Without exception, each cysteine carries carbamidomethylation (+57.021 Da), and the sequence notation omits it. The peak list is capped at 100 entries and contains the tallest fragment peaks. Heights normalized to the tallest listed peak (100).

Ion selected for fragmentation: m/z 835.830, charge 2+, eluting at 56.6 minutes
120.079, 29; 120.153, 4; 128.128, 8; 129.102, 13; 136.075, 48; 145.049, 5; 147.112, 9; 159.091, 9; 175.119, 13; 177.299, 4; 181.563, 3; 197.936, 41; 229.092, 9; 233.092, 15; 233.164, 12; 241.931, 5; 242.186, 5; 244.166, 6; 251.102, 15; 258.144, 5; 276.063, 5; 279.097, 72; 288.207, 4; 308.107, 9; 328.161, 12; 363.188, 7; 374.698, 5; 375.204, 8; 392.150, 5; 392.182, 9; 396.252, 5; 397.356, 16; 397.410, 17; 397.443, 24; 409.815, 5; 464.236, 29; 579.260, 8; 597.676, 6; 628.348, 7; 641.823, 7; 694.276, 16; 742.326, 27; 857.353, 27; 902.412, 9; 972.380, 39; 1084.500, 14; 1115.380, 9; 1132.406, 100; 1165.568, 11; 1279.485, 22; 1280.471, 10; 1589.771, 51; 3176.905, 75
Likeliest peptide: YDLFCDDYDTSEK
Confidence: secure
PTMs: only the fixed ones
Intensity explained: 52%
Bonds covered: 10 of 12
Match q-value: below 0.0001
Protein: phosphoinositide 5-phosphatase (A0A5K4F882)
Position in protein: 826-838
Precursor neutral mass: 1669.645 Da
Stretches of unproven order: Y1-D2, S11-E12
Peak assignments: {"120.079": "immonium F", "129.102": "y1-H2O", "136.075": "immonium Y", "147.112": "y1", "251.102": "a2", "258.144": "y2-H2O", "276.063": "internal CD", "279.097": "b2", "308.107": "internal FC", "363.188": "y3", "392.182": "b3", "464.236": "y4", "579.260": "y5", "742.326": "y6", "857.353": "y7", "972.380": "y8", "1115.380": "y9-NH3", "1132.406": "y9", "1279.485": "y10"}

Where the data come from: Sample organism: Schistosoma mansoni. Sample details: material: esophageal fragment of adult worm; time: adult, 45 days after mouse infection. enzyme=trypsin. The measurements were made on Q Exactive HF.